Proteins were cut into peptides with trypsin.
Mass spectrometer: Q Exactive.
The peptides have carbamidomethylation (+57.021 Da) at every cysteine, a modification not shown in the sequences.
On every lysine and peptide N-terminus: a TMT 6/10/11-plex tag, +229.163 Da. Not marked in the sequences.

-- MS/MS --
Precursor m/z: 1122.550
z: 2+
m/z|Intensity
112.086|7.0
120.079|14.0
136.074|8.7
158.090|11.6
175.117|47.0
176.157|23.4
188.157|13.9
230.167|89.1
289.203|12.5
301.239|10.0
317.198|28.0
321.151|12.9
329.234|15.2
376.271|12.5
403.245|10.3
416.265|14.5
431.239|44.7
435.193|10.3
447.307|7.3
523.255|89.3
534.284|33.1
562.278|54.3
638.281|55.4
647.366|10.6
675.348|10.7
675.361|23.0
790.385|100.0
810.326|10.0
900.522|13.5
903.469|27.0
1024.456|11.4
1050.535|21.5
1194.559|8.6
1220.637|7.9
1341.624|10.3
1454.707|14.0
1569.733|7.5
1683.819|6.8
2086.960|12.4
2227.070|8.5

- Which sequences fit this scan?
  SNMIDIFAVTIGDDANYR
Certainty: 99%

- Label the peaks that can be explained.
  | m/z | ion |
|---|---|
| 112.086 | imm. R-NH3 |
| 120.079 | imm. F |
| 136.074 | imm. Y |
| 158.090 | y1-NH3 |
| 175.117 | y1 |
| 230.167 | tag ion |
| 289.203 | a1 |
| 317.198 | b1 |
| 321.151 | y2-NH3 |
| 403.245 | a2 |
| 431.239 | b2 |
| 435.193 | y3-NH3 |
| 523.255 | y4 |
| 534.284 | a3 |
| 562.278 | b3 |
| 638.281 | y5 |
| 647.366 | a4 |
| 675.361 | b4 |
| 790.385 | b5 |
| 810.326 | y7 |
| 903.469 | b6 |
| 1024.456 | y9 |
| 1050.535 | b7 |
| 1194.559 | y11 |
| 1220.637 | b9 |
| 1341.624 | y12 |
| 1454.707 | y13 |
| 1569.733 | y14 |

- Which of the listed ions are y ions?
  y1, y4, y5, y7, y9, y11, y12, y13 and y14.